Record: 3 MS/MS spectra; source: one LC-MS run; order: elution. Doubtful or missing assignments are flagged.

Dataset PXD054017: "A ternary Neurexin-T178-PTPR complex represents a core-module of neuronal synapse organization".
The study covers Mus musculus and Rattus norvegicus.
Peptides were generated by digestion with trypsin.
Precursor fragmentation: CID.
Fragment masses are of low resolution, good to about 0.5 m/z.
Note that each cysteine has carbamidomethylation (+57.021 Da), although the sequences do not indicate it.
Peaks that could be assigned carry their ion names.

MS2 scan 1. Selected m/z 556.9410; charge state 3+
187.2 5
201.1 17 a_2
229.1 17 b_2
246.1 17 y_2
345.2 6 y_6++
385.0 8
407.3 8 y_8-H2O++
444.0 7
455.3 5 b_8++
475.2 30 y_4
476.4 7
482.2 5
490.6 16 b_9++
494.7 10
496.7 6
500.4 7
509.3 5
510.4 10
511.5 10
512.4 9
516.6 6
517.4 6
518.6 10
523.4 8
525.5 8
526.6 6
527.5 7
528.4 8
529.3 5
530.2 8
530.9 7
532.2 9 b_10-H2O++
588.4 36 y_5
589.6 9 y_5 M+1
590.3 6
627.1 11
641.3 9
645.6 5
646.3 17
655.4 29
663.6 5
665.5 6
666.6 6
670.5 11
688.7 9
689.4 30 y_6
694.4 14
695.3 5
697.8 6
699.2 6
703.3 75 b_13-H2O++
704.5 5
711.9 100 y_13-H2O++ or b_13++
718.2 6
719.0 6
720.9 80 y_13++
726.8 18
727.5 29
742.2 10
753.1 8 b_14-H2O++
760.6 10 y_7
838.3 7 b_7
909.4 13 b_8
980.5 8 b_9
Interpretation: DLLS[Formyl]HEDAATLNDVK - 75%

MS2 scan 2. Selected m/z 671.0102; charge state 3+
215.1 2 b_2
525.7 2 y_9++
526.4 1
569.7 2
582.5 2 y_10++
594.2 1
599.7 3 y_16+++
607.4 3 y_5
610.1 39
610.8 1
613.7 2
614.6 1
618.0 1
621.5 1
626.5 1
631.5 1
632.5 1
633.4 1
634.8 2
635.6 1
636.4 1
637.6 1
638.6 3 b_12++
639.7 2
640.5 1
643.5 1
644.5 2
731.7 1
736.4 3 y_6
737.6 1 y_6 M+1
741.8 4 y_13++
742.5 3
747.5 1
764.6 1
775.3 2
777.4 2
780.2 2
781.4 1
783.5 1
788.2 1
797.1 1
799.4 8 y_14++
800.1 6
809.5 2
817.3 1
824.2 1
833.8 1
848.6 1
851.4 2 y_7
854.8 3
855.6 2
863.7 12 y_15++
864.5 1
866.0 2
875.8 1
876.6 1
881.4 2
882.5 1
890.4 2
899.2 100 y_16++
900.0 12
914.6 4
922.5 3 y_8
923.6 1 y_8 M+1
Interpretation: TIAQDYGVLKADEGIS[Formyl]FR - 85%

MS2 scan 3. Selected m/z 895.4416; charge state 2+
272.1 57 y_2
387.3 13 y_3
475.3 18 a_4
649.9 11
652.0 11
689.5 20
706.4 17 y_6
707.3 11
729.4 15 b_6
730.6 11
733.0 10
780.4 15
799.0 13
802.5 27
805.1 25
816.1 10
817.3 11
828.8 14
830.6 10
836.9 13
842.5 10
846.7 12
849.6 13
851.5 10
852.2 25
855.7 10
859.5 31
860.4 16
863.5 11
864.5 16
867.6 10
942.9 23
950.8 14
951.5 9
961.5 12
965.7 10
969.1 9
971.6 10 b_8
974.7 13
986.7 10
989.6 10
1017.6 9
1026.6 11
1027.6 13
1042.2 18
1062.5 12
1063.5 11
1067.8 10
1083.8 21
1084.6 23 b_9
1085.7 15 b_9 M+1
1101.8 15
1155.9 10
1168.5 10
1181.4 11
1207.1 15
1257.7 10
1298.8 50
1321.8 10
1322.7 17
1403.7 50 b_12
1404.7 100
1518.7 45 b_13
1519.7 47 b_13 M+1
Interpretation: [Formyl]-TMLELINQLDGFDPR - 35%